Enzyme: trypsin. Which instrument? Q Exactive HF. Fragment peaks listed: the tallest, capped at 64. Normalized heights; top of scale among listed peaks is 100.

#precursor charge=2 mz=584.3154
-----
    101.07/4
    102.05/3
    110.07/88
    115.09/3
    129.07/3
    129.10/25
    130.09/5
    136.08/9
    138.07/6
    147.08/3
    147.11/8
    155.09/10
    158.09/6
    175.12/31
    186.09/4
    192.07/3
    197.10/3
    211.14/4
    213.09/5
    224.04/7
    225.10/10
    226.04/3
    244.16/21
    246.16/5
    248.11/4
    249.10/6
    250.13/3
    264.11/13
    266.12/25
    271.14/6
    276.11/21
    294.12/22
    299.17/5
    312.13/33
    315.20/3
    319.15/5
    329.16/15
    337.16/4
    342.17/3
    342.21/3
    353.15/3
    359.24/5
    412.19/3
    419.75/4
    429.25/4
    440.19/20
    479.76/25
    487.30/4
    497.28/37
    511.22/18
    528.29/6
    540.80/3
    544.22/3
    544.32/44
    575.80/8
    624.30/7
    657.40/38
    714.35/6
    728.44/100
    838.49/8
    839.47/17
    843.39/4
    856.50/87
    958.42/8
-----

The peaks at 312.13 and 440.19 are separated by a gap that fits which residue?
The residue matching the gap of 128.06 is glutamine (Q), residue mass 128.06.

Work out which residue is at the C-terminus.
Arginine (R).

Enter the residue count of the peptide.
The peptide has 11 residues.

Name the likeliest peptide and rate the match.
SSHQAIGQLAR (99%)

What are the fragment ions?
y1 175.12 | y2 246.16 | y3 359.24 | y4 487.30 | y5 544.32 | y6 657.40 | y7 728.44 | y8 856.50 | y9++ 497.28 | y10++ 540.80 | b3 312.13 | b4 440.19 | b5 511.22 | b6 624.30 | y1-NH3 158.09 | y3-NH3 342.21 | y8-NH3 839.47 | b3-H2O 294.12 | a2 147.08 | a4 412.19 | precursor-NH3++ 575.80 | internal GQ 186.09 | internal SH-CO 197.10 | internal SH 225.10 | internal HQ 266.12 | internal IGQ 299.17 | internal HQA 337.16 | internal SHQ 353.15 | Q immonium 101.07 | H immonium 110.07

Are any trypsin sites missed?
Zero.